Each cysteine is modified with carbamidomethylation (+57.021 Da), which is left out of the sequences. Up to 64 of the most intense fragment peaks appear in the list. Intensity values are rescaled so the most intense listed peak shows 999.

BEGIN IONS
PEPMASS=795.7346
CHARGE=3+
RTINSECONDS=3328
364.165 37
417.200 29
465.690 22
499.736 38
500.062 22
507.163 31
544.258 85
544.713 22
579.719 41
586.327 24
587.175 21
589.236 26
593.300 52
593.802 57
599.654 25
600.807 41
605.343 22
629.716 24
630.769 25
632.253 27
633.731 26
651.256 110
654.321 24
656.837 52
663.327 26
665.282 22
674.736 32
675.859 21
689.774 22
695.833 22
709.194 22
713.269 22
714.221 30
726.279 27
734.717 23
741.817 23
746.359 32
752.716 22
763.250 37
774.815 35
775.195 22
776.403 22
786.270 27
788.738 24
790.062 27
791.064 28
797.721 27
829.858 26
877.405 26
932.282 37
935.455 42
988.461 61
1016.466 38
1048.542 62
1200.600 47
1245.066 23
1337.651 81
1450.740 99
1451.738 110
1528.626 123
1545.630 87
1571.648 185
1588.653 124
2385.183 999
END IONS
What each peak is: 586.33 -> y5, 935.46 -> y8, 1048.54 -> y9, 593.30 -> y10^2, 654.32 -> b5, 1016.47 -> b8, 544.26 -> b9^2, 1200.60 -> b10, 600.81 -> b10^2, 1337.65 -> b11, 1450.74 -> b12, 499.74 -> b8-18^2, 790.06 -> precursor-17^3, 2385.18 -> precursor, 593.80 -> y10^2 M+1, 1451.74 -> b12 M+1
Sequence: RLSCHFSQAIHLDAYSNPLR (prob. 90%)
Modified residues: only the fixed ones | Elemental formula: C104H161N33O30S | Precursor error: +0.5 ppm | Bond coverage: 7 of 19 | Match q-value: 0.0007 | Order not fixed by the main ion series: R1-H5, F6-Q8, D13-Y15, S16-R20

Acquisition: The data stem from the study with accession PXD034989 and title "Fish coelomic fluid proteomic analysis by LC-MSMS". Proteolysis was carried out with trypsin. For these measurements the instrument was timsTOF Pro.